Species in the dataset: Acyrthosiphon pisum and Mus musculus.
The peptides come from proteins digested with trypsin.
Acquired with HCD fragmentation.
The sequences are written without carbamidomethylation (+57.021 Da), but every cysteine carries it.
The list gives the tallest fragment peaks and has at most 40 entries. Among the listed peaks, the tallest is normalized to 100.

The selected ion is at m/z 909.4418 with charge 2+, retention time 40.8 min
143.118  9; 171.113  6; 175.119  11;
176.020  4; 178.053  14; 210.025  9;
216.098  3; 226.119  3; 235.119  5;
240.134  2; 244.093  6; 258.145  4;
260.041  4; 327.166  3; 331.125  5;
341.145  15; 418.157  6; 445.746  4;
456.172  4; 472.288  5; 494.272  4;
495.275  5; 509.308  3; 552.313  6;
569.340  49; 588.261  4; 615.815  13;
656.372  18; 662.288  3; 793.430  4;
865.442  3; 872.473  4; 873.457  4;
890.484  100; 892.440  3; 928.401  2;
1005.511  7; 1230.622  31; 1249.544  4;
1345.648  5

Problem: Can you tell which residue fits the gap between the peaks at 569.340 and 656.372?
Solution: It works out to 87.032, which fits serine (S) (residue mass 87.032).

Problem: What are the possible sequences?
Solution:
#1 GLSSQDPQDPHSPPSLR [99%]

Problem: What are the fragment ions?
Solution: a2 at 143.12, b2 at 171.11, y1 at 175.12, internal SQ at 216.10, internal PQ at 226.12, internal PH at 235.12, b3-H2O at 240.13, internal QD at 244.09, b3 at 258.15, b4-H2O at 327.17, internal SQD at 331.13, internal QDP at 341.15, internal SSQD at 418.16, y8++ at 445.75, internal DPQD at 456.17, y4 at 472.29, y5-NH3 at 552.31, y5 at 569.34, b6 at 588.26, y11++ at 615.82, y6 at 656.37, internal PQDPHS at 662.29, y7 at 793.43, y8-H2O at 872.47, y8-NH3 at 873.46, y8 at 890.48, b9 at 928.40, y9 at 1005.51, y11 at 1230.62, b12 at 1249.54, y12 at 1345.65